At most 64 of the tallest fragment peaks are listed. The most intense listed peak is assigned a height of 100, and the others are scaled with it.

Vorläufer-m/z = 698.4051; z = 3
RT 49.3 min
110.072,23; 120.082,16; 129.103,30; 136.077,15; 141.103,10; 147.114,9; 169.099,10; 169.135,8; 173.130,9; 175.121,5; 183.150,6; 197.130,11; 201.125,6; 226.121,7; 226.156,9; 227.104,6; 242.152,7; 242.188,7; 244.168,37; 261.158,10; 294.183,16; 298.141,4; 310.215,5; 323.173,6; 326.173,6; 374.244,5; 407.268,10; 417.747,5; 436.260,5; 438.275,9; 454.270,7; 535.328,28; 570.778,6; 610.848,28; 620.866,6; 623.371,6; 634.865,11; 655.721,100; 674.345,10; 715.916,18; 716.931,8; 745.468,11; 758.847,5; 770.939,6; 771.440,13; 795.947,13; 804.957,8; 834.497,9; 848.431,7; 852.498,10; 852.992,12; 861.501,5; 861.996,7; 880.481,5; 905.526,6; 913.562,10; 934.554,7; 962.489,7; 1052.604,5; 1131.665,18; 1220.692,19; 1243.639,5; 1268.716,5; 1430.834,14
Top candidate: GAPPVIQPLPAFAHPAATLPK (prob. 0.99)
Modified residues: none | Formula: C100H157N25O24 | Precursor mass error: +4.8 ppm | Explained intensity: 60% | Bonds covered: 11 of 20 | Protein's organism: Homo sapiens | Precursor neutral mass: 2092.193 Da
Peaks accounted for: 655.721 [y(19)+++], 244.168 [y(2)], 129.103 [y(1)-H2O], 535.328 [b(6)], 610.848 [y(12)++], 110.072 [immonium H], 1220.692 [y(12)], 715.916 [y(14)++], 294.183 [internal PPV], 120.082 [immonium F], 1430.834 [y(14)], 771.440 [y(15)-NH3++], 407.268 [internal PPVI], 226.156 [y(2)-H2O], 438.275 [internal PVIQ], 147.114 [y(1)], 834.497 [y(8)], 226.121 [b(3)], 934.554 [y(18)++], 454.270 [internal PAATL], 323.173 [b(4)], 770.939 [y(15)-H2O++], 905.526 [y(9)], 623.371 [y(18)+++], 310.215 [internal PVI], 417.747 [y(8)++], 436.260 [internal QPLP], 1052.604 [y(10)]

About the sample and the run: The sample under study is from Homo sapiens. MS2 fragmentation method: HCD.